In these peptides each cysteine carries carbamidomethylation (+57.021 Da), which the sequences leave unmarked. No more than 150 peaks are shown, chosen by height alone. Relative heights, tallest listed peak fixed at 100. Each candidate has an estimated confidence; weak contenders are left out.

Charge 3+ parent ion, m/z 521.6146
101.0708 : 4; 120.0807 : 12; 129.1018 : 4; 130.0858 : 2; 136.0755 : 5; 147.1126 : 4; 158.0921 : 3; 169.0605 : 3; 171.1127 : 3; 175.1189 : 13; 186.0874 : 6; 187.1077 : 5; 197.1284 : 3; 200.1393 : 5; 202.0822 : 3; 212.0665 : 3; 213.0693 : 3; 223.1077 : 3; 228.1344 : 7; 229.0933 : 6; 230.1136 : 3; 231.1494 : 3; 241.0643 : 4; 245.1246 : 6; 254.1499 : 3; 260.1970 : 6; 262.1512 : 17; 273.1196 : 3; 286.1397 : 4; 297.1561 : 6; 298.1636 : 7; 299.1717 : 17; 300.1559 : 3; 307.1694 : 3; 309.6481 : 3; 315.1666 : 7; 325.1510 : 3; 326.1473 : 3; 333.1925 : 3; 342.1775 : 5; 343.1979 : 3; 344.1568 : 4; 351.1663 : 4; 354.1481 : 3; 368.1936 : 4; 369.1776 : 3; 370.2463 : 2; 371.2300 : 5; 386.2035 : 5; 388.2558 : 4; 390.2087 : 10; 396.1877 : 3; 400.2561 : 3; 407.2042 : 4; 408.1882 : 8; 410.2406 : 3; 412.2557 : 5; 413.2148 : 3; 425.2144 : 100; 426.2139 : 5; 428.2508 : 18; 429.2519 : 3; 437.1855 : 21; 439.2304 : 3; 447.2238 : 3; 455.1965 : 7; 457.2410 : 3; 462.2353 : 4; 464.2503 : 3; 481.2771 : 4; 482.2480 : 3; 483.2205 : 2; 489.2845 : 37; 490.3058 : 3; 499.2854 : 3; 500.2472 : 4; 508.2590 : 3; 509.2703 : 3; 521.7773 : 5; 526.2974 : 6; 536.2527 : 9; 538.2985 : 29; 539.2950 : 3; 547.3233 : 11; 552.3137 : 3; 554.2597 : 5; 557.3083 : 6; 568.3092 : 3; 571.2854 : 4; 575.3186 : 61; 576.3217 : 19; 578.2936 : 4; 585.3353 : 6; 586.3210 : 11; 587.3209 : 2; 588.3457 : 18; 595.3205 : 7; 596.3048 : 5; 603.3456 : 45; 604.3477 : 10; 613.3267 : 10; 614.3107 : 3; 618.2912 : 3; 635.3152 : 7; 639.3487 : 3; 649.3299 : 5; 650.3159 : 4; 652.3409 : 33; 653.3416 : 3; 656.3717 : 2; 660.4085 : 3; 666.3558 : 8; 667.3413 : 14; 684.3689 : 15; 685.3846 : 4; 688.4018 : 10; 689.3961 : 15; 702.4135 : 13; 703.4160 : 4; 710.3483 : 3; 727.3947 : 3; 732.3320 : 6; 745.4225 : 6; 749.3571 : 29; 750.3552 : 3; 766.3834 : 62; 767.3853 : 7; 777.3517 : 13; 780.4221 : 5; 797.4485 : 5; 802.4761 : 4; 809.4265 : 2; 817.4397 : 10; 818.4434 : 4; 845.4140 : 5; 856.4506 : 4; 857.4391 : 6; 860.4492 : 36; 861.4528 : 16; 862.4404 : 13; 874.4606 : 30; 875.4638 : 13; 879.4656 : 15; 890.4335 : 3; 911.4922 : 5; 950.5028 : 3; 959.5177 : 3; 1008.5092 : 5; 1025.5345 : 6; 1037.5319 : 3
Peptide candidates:
  IGQLNSAINNIYSR - confident
Modifications: none
Backbone bonds with an ion: 12 of 13
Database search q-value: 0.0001
Protein match: Uncharacterized protein (KIW84_040770, A0A9D5AKI6)
Protein positions: 119-132
Taxon: Pisum sativum
Order taken from the database: I1-G2
Marked peaks:
y1: 175.1189
y2: 262.1512
y3: 425.2144
y4: 538.2985
y5: 652.3409
y6: 766.3834
y7: 879.4656
y8: 950.5028
y9: 1037.5319
b2: 171.1127
b3: 299.1717
b4: 412.2557
b5: 526.2974
b6: 613.3267
b7: 684.3689
b8: 797.4485
b9: 911.4922
b10: 1025.5345
y1-NH3: 158.0921
y2-NH3: 245.1246
y3-H2O: 407.2042
y3-NH3: 408.1882
y5-NH3: 635.3152
y6-NH3: 749.3571
y7-NH3: 862.4404
b5-NH3: 509.2703
b6-H2O: 595.3205
b6-NH3: 596.3048
b7-H2O: 666.3558
b7-NH3: 667.3413
b8-NH3: 780.4221
b10-NH3: 1008.5092
a6: 585.3353
a7: 656.3717
int GQ: 186.0874
int LN-CO: 200.1393
int NS: 202.0822
int LN: 228.1344
int NN: 229.0933
int NSA: 273.1196
int INN: 342.1775
int LNSA: 386.2035
int GQLN: 413.2148
Q immonium: 101.0708
Y immonium: 136.0755
y3 M+1: 426.2139
y5 M+1: 653.3416
y6-NH3 M+1: 750.3552
y6 M+1: 767.3853
Further peaks fit a co-eluting peptide: KGELFLGDVNTQLK, charge 3, m/z 521.29; its peaks: y1 147.1126, y2 260.1970, b3 315.1666, y3 388.2558, b4 428.2508, b5 575.3186, y5 603.3456, b6 688.4018, y6 702.4135, b7 745.4225, y7 817.4397, b8 860.4492, y8 874.4606, b9 959.5177

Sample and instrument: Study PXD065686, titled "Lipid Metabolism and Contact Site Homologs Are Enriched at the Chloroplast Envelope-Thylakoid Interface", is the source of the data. Source species: Lathyrus oleraceus. Conditions of this sample: material: chloroplast membrane fraction; extract: sucrose gradient membrane fraction, in-gel tryptic digest. Protease: trypsin. The instrument was Orbitrap Eclipse.